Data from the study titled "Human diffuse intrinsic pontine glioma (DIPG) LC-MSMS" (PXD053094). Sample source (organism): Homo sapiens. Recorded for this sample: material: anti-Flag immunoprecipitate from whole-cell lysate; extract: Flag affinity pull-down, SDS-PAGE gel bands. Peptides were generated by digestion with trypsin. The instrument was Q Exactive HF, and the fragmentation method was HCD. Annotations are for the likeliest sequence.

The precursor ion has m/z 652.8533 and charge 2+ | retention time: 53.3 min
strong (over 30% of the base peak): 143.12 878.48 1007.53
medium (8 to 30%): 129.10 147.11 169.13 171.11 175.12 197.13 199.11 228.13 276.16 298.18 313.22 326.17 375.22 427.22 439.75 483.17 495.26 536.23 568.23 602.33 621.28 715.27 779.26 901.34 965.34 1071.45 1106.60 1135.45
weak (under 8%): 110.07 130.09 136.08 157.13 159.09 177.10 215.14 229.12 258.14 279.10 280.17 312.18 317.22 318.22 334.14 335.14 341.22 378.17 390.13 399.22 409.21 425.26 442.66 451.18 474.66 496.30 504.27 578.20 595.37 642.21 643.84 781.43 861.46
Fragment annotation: 110.07: immonium H, 169.13: PV-CO internal, 171.11: a2, 175.12: y1, 197.13: PV internal, 199.11: b2, 229.12: VE internal, 280.17: b3-H2O, 298.18: b3, 312.18: y2, 326.17: PVE internal, 399.22: a4, 409.21: b4-H2O, 425.26: y3, 427.22: b4, 439.75: y7^2+, 495.26: y8-H2O^2+, 496.30: y4, 504.27: y8^2+, 595.37: y5, 602.33: y10^2+, 643.84: precursor-H2O^2+, 781.43: y6, 861.46: y7-NH3, 878.48: y7, 1007.53: y8, 1106.60: y9
Putative peptide: TPVEPE[+57.0215]VAIHR
ID confidence: 90%
Close rivals: none
Modified residues: carbamidomethylation on E6; Elemental formula: C57H93N17O18; Calculated mass: 1303.6884 Da; Bond coverage: 10 of 10; Source protein: Small ribosomal subunit protein uS10 (RPS20, P60866); Protein positions: 9-19; Protein's organism: Homo sapiens; Stretches of unproven order: none